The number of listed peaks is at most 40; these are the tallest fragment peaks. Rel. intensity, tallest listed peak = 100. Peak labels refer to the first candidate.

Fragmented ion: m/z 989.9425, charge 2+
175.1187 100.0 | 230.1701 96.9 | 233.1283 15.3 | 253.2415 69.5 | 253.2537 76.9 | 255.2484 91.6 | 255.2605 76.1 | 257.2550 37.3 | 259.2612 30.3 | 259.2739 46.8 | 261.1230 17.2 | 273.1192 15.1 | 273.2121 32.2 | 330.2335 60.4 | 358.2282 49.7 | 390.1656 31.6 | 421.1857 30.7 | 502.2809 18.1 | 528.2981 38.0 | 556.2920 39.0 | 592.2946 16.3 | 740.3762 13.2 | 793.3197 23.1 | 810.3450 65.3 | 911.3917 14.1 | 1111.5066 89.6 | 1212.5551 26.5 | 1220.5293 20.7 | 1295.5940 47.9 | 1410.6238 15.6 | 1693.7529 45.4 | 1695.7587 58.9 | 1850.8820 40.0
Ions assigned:
175.1187  y_1
230.1701  whole tag
273.1192  y_2-17
330.2335  a_1
358.2282  b_1
390.1656  int(PYE)
421.1857  y_3
556.2920  b_3-64
592.2946  a_3
793.3197  y_6-17
810.3450  y_6
911.3917  y_7
1111.5066  y_9
1212.5551  y_10
1295.5940  y_11-64
1410.6238  y_12-64
Best candidate: [TMT6plex]-QM[Oxidation]DM[Oxidation]TLSTPYEMDR
Chance of being right: 99%
Mods: a TMT 6/10/11-plex tag on the N-terminus, oxidation on M2 and oxidation on M4
Mass error: +1.0 ppm
Share of listed intensity explained: 50%
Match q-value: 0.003
Protein match: Vitellogenin (MGAL_10B083961, A0A8B6F3S5)
Taxon: Mytilus galloprovincialis
Residues the ladder does not order: M2-M4, L6-S7, P9-E11, M12-D13

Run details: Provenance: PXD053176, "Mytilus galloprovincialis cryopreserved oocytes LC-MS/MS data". This sample is of Mytilus galloprovincialis origin. Sample details: material: oocytes; multiplexed conditions: seawater control, DMSO 1.5 M, ethylene glycol 1.5 M, each cryoprotectant with flash freezing or monitored slow freezing; fraction: 3. Proteins were proteolysed with trypsin. MS/MS acquired on LTQ Orbitrap Elite.